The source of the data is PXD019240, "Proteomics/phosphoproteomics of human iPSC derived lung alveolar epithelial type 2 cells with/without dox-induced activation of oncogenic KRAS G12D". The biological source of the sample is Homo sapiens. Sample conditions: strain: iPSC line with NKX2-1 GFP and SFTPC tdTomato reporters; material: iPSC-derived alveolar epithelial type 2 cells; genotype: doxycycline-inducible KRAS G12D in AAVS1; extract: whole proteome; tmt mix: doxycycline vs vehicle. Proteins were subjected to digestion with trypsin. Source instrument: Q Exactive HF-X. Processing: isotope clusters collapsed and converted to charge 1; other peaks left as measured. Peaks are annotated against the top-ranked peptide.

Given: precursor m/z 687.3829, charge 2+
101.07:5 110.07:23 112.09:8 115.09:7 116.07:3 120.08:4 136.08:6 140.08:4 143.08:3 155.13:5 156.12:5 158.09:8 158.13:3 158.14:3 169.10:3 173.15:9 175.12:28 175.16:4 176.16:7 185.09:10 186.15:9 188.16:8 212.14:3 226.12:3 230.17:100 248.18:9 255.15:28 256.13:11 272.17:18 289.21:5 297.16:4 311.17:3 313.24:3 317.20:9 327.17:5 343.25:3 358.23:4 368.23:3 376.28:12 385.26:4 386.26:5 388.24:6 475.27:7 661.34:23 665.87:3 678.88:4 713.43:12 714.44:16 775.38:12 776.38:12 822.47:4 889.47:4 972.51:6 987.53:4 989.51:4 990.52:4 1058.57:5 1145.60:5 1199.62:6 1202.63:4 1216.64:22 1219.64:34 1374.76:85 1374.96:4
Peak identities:
112.09  imm. R-NH3
158.09  y1-NH3
175.12  y1
230.17  whole tag
255.15  y2-NH3
272.17  y2
289.21  a1
317.20  b1
368.23  y3-NH3
385.26  y3
388.24  b2
475.27  b3
661.34  b5
678.88  precursor-NH3^2+
713.43  y6
775.38  b6
776.38  b6 iso1
989.51  b8
990.52  b8 iso1
Proposed peptide: (tmt)-SASADNLTLPR - secure
PTMs: a TMT 6/10/11-plex tag on the N-terminus
Chemical formula: C55[13C]4H101N16[15N]O20
Mass error: -0.1 ppm
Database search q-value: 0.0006
From protein: Cyclin-Y (CCNY, Q8ND76)
Protein positions: 324-334
Measured neutral mass: 1372.751 Da